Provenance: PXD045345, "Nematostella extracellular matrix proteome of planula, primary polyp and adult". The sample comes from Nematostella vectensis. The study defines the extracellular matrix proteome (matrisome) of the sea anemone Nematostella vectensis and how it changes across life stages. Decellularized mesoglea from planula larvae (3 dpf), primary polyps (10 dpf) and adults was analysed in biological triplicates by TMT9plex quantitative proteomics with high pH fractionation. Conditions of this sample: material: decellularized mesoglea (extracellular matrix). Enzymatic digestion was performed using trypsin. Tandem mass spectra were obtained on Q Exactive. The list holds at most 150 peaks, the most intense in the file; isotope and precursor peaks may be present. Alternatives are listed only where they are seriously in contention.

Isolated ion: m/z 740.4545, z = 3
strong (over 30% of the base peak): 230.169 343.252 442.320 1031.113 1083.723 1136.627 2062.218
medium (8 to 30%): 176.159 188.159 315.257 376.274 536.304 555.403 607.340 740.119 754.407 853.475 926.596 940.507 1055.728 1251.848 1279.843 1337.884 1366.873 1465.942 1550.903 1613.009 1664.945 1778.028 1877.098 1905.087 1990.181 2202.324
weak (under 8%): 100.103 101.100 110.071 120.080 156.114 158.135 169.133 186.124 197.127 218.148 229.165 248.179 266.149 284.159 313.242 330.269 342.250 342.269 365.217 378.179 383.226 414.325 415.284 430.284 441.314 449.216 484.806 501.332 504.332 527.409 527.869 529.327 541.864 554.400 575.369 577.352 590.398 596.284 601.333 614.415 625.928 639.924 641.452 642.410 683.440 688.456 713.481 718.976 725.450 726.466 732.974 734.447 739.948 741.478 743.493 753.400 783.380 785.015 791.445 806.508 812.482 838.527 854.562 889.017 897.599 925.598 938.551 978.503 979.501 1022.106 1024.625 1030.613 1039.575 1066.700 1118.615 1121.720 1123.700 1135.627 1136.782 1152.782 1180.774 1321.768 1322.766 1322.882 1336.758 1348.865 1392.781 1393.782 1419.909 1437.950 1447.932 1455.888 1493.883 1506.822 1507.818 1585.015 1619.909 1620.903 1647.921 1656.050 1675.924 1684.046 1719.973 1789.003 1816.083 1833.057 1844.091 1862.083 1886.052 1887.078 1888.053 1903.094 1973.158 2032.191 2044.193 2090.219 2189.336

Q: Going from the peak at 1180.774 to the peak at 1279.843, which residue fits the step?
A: For a gap of 99.069, the match is valine (V), with residue mass 99.068.

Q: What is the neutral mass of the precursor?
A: Evaluating 3 × (m/z − 1.00728) gives 2218.342 Da.

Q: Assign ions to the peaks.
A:
* 120.08 = Imm-F
* 169.13 = PV-CO internal
* 197.13 = PV internal
* 230.17 = intact tag
* 266.15 = PVS-H2O internal
* 284.16 = PVS internal
* 315.26 = a1
* 343.25 = b1
* 376.27 = y1
* 383.23 = PVSV internal
* 414.33 = a2
* 415.28 = GK(tmt) internal
* 442.32 = b2
* 527.41 = a3
* 529.33 = NGK(tmt) internal
* 536.30 = y2
* 555.40 = b3
* 601.33 = PVSVFA internal
* 607.34 = y3
* 642.41 = INGK(tmt) internal
* 726.47 = b5
* 734.45 = parent-H2O+++
* 754.41 = y4
* 853.48 = y5
* 940.51 = y6
* 1039.58 = y7
* 1055.73 = a6
* 1066.70 = b6-NH3
* 1083.72 = b6
* 1118.62 = y8-H2O
* 1136.63 = y8
* 1152.78 = a7
* 1180.77 = b7
* 1251.85 = a8
* 1279.84 = b8
* 1348.87 = b9-H2O
* 1366.87 = b9
* 1437.95 = a10
* 1447.93 = b10-H2O
* 1465.94 = b10
* 1493.88 = y9
* 1550.90 = y10
* 1585.02 = a11
* 1613.01 = b11
* 1647.92 = y11-NH3
* 1656.05 = a12
* 1664.95 = y11
* 1684.05 = b12
* 1778.03 = y12
* 1816.08 = a13
* 1844.09 = b13
* 1877.10 = y13

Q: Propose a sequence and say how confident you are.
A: (tmt)-LVINGK(tmt)PVSVFAC(cam)K(tmt) 99%

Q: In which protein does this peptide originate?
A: Glyceraldehyde-3-phosphate dehydrogenase (NEMVEDRAFT_v1g243086, A7S5Y2), residues 65 to 78.

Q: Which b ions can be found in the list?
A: b1, b2, b3, b5, b6, b7, b8, b9, b10, b11, b12 and b13.

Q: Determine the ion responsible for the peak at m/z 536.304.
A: Peak m/z 536.304 -> y2: the last 2 residues (CK), charge 1+.